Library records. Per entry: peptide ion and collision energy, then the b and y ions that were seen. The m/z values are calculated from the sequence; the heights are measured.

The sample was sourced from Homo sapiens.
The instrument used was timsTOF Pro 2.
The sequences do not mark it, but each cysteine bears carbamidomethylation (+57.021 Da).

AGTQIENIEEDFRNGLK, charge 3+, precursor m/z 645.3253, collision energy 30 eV
[788.9019,100.0] <y13 2+>
[732.3599,71.9] <y12 2+>
[852.9312,52.2] <y14 2+>
[471.2562,43.4] <b5>
[554.2751,25.2] <y9 2+>
[358.1721,23.7] <b4>
[667.8386,22.1] <y11 2+>
[367.7190,20.4] <y6 2+>
[1107.5430,18.4] <y9>
[489.7538,17.8] <y8 2+>
[610.8171,17.5] <y10 2+>
[734.4308,15.4] <y6>
[931.9658,15.1] <y16 2+>
[425.2325,13.8] <y7 2+>
[230.1135,12.1] <b3>
[978.5003,12.1] <y8>
[587.3624,11.2] <y5>
[1463.7125,11.2] <y12>
[827.4258,10.3] <b8>
[903.4550,9.6] <y15 2+>
[849.4577,9.0] <y7>
[714.3417,8.6] <b7>
[1220.6270,8.1] <y10>
[1334.6699,7.0] <y11>
[1085.5110,5.9] <b10>
[431.2613,5.5] <y4>
[956.4683,2.6] <b9>

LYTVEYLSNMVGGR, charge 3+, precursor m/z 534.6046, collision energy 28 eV
[519.2708,100.0] <y5>
[388.2303,43.5] <y4>
[882.4608,38.8] <b7>
[1083.5356,38.8] <b9>
[996.4931,30.6] <y9>
[633.3137,15.6] <y6>
[769.3767,15.0] <b6>
[720.3458,8.8] <y7>
[833.4298,8.2] <y8>

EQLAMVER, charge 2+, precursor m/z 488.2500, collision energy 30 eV
[605.3076,100.0] <y5>
[718.3916,88.1] <y6>
[304.1616,39.0] <y2>
[258.1085,19.2] <b2>
[534.2704,18.3] <y4>
[403.2299,18.1] <y3>
[371.1925,17.3] <b3>
[442.2296,16.9] <b4>

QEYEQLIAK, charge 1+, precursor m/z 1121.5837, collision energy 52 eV
[421.1718,100.0] <b3>
[791.3570,75.7] <b6>
[975.4782,75.7] <b8>
[904.4411,71.8] <b7>
[550.2144,63.1] <b4>
[572.3766,53.4] <y5>
[678.2729,51.5] <b5>
[864.4825,37.9] <y7>
[993.5251,13.6] <y8>

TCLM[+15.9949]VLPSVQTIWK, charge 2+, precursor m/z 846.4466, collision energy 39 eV
[958.5356,100.0] <y8>
[621.2735,92.6] <b5>
[522.2051,57.9] <b4>
[734.3575,52.6] <b6>
[918.4423,52.6] <b8>
[1359.7010,48.4] <b12>
[675.3824,47.4] <y5>
[1317.7235,46.3] <y11>
[1170.6881,43.2] <y10>
[774.4509,42.1] <y6>
[1071.6198,34.7] <y9>
[1430.8076,28.4] <y12>
[333.1921,26.3] <y2>
[375.1697,26.3] <b3>

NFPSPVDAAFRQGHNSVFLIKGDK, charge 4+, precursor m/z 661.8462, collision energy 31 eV
[560.8217,100.0] <y10 2+>
[319.1612,86.0] <y3>
[673.4243,81.4] <y6>
[1051.5607,80.2] <y19 2+>
[560.3402,70.9] <y5>
[799.9417,68.6] <y14 2+>
[1002.0265,67.4] <y18 2+>
[262.1186,60.4] <b2>
[1314.7164,52.3] <y12>
[944.5131,51.2] <y17 2+>
[1143.6031,51.2] <y21 2+>
[820.4927,47.7] <y7>
[908.9945,40.7] <y16 2+>
[1006.5931,37.2] <y9>
[629.3511,29.1] <y11 2+>
[919.5612,29.1] <y8>
[447.2562,27.9] <y4>
[1100.0870,27.9] <y20 2+>
[1120.6361,26.7] <y10>
[1442.7750,12.8] <y13>